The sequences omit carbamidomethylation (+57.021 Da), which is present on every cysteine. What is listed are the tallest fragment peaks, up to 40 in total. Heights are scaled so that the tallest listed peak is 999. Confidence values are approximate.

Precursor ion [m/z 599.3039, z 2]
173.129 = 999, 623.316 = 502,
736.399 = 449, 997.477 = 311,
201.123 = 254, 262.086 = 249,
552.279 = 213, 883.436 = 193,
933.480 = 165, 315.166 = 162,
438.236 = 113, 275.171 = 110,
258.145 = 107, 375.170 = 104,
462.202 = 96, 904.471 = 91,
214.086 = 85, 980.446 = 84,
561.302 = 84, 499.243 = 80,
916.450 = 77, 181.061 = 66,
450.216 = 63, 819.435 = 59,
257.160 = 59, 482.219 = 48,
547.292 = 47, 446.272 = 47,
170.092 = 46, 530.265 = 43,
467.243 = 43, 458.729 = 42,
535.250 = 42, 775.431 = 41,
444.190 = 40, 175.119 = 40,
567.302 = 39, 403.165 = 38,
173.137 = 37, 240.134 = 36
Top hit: SLNM(ox)LANYQK (0.90)
Molecular formula: C51H84N14O17S; Calculated mass: 1196.5860 Da; Intensity explained: 83%; Bond coverage: 7 of 9; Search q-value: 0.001; Stretches of unproven order: S1-L2, Q9-K10
Peak identities: [(173.129, "a2"), (623.316, "y5"), (736.399, "y6"), (997.477, "y8"), (201.123, "b2"), (262.086, "internal NM(ox)"), (552.279, "y4"), (883.436, "y7"), (933.480, "y8-CH4SO"), (315.166, "b3"), (438.236, "y3"), (275.171, "y2"), (258.145, "y2-NH3"), (375.170, "internal LNM(ox)"), (462.202, "b4"), (980.446, "y8-NH3"), (499.243, "y8²⁺"), (819.435, "y7-CH4SO"), (257.160, "y2-H2O"), (467.243, "y8-CH4SO²⁺"), (535.250, "y4-NH3"), (444.190, "b4-H2O"), (567.302, "p-CH4SO²⁺")]

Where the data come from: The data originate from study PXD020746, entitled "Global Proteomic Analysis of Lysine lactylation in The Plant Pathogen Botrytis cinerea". The digest was prepared with trypsin. Measured on Q Exactive HF (HCD).